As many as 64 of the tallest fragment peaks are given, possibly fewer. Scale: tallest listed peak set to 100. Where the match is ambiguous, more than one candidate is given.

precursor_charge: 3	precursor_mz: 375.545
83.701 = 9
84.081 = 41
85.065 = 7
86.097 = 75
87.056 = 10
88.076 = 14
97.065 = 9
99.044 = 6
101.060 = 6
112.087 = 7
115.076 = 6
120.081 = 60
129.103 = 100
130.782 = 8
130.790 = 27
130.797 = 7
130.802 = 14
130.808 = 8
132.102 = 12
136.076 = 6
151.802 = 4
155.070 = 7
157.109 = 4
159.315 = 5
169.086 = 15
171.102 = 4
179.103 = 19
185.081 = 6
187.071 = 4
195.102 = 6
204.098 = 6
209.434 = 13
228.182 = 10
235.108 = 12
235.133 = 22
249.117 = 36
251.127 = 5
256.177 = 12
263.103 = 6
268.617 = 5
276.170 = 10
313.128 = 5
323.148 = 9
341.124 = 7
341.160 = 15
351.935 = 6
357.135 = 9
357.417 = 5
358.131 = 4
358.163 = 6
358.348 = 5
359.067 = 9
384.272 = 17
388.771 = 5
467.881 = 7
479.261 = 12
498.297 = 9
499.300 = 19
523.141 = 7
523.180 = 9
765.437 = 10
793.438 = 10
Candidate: RVKDFFKNA, confident
Elemental formula: C52H81N15O13
Intensity explained: 26%
Backbone bonds with an ion: 6 of 8
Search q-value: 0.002
Protein match: RecQ-like DNA helicase BLM (BLM, P54132)
Species: Homo sapiens
Measured neutral mass: 1123.613 Da
Marked peaks: 120.081 (b2-NH3(2+)) | 84.081 (imm(K-NH3)) | 499.300 (b4) | 384.272 (b3) | 256.177 (b2) | 479.261 (y4) | 228.182 (a2) | 765.437 (a6) | 87.056 (imm(N)) | 793.438 (b6) | 112.087 (imm(R-NH3)) | 204.098 (y2) | 187.071 (y2-NH3)

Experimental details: The sample originates from Homo sapiens. Sample details: material: leukemic blasts; clinical group: acute myeloid leukemia; extract: MHC class I peptides. The samples were not digested with a protease. Mass spectrometer used: Q Exactive HF.